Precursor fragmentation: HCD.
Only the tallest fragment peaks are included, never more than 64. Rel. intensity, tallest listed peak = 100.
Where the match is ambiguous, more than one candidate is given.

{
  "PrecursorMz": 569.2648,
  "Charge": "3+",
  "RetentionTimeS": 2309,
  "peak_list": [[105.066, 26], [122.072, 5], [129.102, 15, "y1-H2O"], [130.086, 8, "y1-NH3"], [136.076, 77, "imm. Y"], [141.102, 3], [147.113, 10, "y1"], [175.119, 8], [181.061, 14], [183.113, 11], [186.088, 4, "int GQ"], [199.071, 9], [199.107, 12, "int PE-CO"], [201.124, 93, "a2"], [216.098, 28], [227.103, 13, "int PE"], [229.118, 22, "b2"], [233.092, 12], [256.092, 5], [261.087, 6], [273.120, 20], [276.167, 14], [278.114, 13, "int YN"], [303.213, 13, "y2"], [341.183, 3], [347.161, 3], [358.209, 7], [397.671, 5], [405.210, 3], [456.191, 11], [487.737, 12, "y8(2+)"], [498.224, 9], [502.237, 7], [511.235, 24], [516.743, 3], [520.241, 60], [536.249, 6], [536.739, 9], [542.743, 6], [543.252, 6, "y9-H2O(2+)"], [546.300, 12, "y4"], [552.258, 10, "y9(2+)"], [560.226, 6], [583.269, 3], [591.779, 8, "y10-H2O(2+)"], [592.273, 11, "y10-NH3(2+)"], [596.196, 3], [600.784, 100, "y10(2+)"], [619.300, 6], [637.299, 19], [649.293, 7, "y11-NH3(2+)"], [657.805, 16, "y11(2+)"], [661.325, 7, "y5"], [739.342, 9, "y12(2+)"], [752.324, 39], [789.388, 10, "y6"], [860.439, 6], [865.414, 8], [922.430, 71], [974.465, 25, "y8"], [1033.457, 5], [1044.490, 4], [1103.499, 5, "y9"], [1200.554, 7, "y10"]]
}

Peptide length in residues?
14 residues.

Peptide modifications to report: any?
No reportable modification.

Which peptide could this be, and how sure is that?
DLYNPEGQQDQDRK
Chance of being right: 99%
Close rivals: none close

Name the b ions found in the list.
b2.

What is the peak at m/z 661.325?
The ion at m/z 661.325 is y5, corresponding to the last 5 residues (DQDRK), charge 1+.

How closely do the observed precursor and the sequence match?
By calculation the m/z is 569.2641, which means an error of +1.3 ppm.